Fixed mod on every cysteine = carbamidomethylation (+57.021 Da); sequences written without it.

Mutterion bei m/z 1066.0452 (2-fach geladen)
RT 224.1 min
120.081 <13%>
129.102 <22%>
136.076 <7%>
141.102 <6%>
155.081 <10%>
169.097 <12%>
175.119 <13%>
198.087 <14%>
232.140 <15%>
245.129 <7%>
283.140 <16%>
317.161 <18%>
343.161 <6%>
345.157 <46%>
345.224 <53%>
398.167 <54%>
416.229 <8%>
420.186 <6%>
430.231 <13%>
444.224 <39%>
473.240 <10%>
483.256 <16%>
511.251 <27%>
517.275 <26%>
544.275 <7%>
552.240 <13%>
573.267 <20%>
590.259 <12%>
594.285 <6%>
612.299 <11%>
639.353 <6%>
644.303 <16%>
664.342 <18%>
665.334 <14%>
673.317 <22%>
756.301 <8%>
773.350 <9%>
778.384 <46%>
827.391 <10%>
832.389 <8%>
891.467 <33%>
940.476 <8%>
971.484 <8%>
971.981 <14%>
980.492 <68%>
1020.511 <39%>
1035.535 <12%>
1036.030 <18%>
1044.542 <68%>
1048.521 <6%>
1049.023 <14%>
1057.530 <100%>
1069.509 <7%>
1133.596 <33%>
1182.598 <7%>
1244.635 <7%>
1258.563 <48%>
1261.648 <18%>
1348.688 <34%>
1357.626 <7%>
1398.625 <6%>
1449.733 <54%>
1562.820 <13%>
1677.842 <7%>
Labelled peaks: y1 = 175.119; y2 = 232.140; y3 = 345.224; y5 = 517.275; y6 = 664.342; y7 = 778.384; y8 = 891.467; y9 = 1020.511; y10 = 1133.596; y11 = 1261.648; y12 = 1348.688; y13 = 1449.733; y14 = 1562.820; y15 = 1677.842; y18^2+ = 980.492; y11-17 = 1244.635; y18-18^2+ = 971.484; y18-17^2+ = 971.981; b5-17 = 552.240; b11-17^2+ = 612.299; prec-17^2+ = 1057.530; int. PA-28 = 141.102; int. PA = 169.097; int. PAN = 283.140; int. NDI = 343.161; int. PAND = 398.167; int. ITSQ = 430.231; int. PANDI = 511.251; imm(F) = 120.081
Sequence: (carb)-KPANDITSQLEINFGDLGR (99%)
Mods: carbamylation on the N-terminus | Molecular formula: C91H147N27O32 | Error: +2.5 ppm | Bonds covered: 15 of 18 | Protein: SERPINE1 mRNA-binding protein 1 (SERBP1, Q8NC51) | Residues: 346-364 | Precursor neutral mass: 2130.076 Da

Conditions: The sample was sourced from Homo sapiens. Conditions of this sample: material: cell line; strain: KURAMOCHI. Proteins were proteolysed with trypsin. Fragmentation by HCD.